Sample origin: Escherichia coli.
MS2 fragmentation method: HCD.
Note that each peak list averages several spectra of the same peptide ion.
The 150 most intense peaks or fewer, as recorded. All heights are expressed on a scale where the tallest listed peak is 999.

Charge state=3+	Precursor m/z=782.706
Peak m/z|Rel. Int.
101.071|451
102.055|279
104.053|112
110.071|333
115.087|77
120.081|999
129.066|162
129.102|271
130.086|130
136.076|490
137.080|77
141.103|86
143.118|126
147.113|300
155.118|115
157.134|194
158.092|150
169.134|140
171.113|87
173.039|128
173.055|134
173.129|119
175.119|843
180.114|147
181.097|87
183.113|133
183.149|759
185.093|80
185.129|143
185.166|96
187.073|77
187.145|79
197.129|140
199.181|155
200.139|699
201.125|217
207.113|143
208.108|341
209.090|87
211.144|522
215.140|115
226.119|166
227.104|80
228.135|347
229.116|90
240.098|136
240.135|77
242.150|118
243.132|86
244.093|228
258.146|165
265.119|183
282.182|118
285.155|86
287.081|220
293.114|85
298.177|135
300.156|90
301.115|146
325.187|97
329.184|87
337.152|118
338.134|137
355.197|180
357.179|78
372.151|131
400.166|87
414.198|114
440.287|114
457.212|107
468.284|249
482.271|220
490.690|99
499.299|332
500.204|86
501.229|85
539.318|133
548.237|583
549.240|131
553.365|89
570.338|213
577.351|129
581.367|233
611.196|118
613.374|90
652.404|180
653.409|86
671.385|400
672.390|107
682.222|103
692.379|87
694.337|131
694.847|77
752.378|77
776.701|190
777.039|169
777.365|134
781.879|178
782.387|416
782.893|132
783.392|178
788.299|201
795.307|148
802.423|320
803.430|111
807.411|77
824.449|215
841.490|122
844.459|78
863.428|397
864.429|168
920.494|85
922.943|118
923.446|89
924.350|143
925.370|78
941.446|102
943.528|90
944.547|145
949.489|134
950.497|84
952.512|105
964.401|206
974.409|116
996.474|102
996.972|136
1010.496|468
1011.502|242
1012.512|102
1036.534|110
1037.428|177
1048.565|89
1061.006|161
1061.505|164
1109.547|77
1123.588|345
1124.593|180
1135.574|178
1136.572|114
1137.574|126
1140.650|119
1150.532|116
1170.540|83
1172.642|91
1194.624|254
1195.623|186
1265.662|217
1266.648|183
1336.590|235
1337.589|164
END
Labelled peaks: 120.081 = imm. F | 175.119 = y1 | 101.071 = a1 | 671.385 = y6 | 208.108 = b2-H2O | 499.299 = y4 | 802.423 = y7 | 102.055 = imm. E | 482.271 = y4-NH3 | 570.338 = y5 | 776.701 = precursor-H2O^3 | 777.039 = precursor-H2O^3 13C | 226.119 = b2 | 1061.505 = y18^2 13C | 1061.006 = y18^2 | 158.092 = y1-NH3 | 338.134 = b3-NH3 | 996.972 = y17^2 13C | 777.365 = precursor-H2O^3 13C2 | 949.489 = y8 | 694.337 = y12^2 | 1137.574 = y10 | 337.152 = b3-H2O | 922.943 = y16^2 | 104.053 = imm. M | 803.430 = y7 13C | 1036.534 = y9 | 672.390 = y6 13C | 996.474 = y17^2 | 941.446 = b8-H2O | 325.187 = int. PQV | 923.446 = y16^2 13C | 209.090 = b2-NH3 | 950.497 = y8 13C | 357.179 = int. QID | 694.847 = y12^2 13C
Peptide candidates:
* QPEFTQIDVETSFMTAPQVR with a sodium ion in place of a proton (+21.982 Da) (unlocalised) | 99%
Species: Escherichia coli